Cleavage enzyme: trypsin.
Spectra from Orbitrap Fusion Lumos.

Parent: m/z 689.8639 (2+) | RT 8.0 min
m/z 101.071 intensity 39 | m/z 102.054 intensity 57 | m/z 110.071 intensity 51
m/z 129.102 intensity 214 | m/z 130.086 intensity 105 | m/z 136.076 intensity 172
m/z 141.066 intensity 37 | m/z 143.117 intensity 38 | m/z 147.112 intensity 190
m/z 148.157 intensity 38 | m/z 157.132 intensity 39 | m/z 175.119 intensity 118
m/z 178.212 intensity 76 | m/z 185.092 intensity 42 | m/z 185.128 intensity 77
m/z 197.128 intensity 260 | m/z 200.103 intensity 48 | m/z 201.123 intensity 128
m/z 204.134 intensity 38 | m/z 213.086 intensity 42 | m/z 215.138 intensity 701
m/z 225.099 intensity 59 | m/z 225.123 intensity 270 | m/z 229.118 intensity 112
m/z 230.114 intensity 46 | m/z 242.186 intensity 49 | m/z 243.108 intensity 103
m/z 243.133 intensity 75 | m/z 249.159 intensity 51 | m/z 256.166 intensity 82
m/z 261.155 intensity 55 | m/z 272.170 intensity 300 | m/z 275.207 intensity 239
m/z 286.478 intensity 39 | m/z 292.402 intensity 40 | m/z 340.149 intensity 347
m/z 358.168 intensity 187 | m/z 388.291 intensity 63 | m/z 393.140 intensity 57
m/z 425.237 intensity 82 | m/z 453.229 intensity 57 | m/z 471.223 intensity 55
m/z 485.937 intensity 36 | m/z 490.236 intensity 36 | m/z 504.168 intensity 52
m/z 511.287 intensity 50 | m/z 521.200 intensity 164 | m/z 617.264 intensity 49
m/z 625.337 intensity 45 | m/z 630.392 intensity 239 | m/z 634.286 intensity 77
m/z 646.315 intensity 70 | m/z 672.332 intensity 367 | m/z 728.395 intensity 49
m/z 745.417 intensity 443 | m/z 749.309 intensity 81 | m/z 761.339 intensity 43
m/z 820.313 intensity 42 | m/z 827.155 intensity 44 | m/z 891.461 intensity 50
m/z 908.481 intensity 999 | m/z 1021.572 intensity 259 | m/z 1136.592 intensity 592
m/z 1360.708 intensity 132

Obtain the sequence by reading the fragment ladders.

The precursor's neutral mass is 1377.713 Da, given m/z 689.8639 and charge 2+.

The y series is read from the C-terminus and starts from water plus a proton (19.018):
y1 147.112: +128.094 = K
y2 275.207: +128.095 = K
y3 388.291: +113.084 = L/I
y5 630.392: +242.101 = a gap consistent with N + Q
y6 745.417: +115.025 = D
y7 908.481: +163.064 = Y
y8 1021.572: +113.091 = L/I
y9 1136.592: +115.020 = D
Delta mass, final y ion to intact peptide (MH+): 242.13 = a gap consistent with E + L/I, or K + N

Putting the steps together: {242.13}DLYD{242.101}LKK. This is not a full sequence. Read L as L or I.

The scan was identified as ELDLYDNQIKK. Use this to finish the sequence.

242.13 = EL (calculated 242.127)
242.101 = NQ (calculated 242.102)
Its calculated mass is 1377.714 Da, and the precursor gives 1377.713.

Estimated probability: 0.99
Peaks accounted for: y_7 908.481, a_2 215.138, y_9 1136.592, y_6 745.417, b_3-H2O 340.149, b_2-H2O 225.123, y_8 1021.572, y_5 630.392, y_2 275.207, y_1-H2O 129.102, y_1 147.112, imm. Y 136.076, int YDNQ 521.200, int LD-CO 201.123, int LD 229.118, y_1-NH3 130.086, int NQ 243.108, b_2 243.133, y_3 388.291, int YDN 393.140, b_4-H2O 453.229, a_1 102.054, y_8++ 511.287, y_7-NH3 891.461, int IK 242.186, y_6-NH3 728.395, y_10++ 625.337, imm. Q 101.071